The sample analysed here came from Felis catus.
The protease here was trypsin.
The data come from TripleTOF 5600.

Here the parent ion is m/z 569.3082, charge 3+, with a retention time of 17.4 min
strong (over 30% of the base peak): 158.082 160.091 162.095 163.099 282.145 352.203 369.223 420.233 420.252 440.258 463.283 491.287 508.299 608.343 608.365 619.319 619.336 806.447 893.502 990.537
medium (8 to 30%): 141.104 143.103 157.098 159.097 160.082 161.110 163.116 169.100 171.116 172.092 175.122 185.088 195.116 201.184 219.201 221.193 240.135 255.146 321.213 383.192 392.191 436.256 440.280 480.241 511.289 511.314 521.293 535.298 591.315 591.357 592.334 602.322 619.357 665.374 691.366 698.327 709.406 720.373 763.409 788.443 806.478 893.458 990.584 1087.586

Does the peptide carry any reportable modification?
Yes, namely an iTRAQ 8-plex tag on the N-terminus.

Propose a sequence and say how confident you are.
[iTRAQ8plex]-DAQPPSPTPAAPPR, probability 99%

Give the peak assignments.
y_1 (175.122); internal PAA (240.135); y_2-NH3 (255.146); internal PPS (282.145); y_3-NH3 (352.203); y_3 (369.223); internal PSPT (383.192); b_1 (420.233); y_4 (440.258); a_2 (463.283); internal PPSPT (480.241); y_5 (511.289); y_11-H2O^2+ (535.298); y_6-NH3 (591.315); y_6 (608.343); b_3 (619.336); y_7 (709.406); y_8-H2O (788.443); y_8 (806.447); y_10 (990.537); y_11 (1087.586)

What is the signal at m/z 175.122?
For m/z 175.122, the assignment is y_1: the last residue (R), charge 1+.

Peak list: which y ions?
y1, y3, y4, y5, y6, y7, y8, y10 and y11.

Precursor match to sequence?
That is an error of -4.3 ppm, since the calculated m/z is 569.3107.